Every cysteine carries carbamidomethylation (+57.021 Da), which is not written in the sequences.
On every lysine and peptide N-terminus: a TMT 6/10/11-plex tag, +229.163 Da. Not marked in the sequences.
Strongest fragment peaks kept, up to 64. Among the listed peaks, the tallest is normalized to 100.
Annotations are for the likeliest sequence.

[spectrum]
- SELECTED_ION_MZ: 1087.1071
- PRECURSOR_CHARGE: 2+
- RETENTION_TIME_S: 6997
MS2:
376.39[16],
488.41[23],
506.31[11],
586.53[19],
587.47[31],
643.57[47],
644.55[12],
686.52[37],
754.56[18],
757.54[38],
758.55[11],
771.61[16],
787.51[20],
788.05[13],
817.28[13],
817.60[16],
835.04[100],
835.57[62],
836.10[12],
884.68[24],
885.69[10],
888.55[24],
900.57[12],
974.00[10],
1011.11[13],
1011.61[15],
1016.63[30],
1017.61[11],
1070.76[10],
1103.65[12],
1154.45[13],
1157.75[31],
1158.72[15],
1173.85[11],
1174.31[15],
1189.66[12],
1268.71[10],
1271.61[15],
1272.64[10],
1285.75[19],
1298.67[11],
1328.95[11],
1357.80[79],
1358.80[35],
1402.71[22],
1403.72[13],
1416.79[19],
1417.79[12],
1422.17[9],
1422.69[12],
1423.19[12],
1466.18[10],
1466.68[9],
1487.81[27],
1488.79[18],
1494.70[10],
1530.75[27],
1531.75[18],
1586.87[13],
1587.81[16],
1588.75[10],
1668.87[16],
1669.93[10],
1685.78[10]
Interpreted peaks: [(376.39, "y1"), (586.53, "y3"), (643.57, "y4"), (771.61, "y5"), (884.68, "y6"), (1070.76, "y7"), (1157.75, "y8"), (1285.75, "y9"), (1416.79, "y10"), (1487.81, "y11"), (1586.87, "y12"), (488.41, "b2"), (587.47, "b3"), (686.52, "b4"), (757.54, "b5"), (888.55, "b6"), (1016.63, "b7"), (1103.65, "b8"), (1402.71, "b10"), (1530.75, "b11"), (1587.81, "b12"), (754.56, "y5-NH3"), (1268.71, "y9-NH3"), (1271.61, "b9-H2O"), (644.55, "y4 13C"), (758.55, "b5 13C"), (885.69, "y6 13C"), (1017.61, "b7 13C"), (1158.72, "y8 13C"), (1272.64, "b9-H2O 13C"), (1403.72, "b10 13C"), (1417.79, "y10 13C"), (1488.79, "y11 13C"), (1531.75, "b11 13C"), (1588.75, "b12 13C")]
Assignment: EEVVAMQSWLQGPLK [very strong, 99%]
Modified residues: only the fixed ones
Theoretical neutral mass: 2172.2019 Da
Precursor error: -1.0 ppm
Explained intensity: 54%
Bond coverage: 12 of 14
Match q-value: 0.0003
Neutral mass: 2172.200 Da
Stretches of unproven order: E1-E2, P13-L14

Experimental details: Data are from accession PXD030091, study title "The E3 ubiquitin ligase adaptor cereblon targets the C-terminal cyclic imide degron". The study's record names Homo sapiens and Bos taurus. The sample: material: eye lens; extract: tryptic peptides, high-pH reversed-phase fraction; fraction: 4. The protease here was trypsin. Spectra from Orbitrap Fusion Lumos, fragmentation method CID. Expect fragment mass errors of up to 0.5 m/z.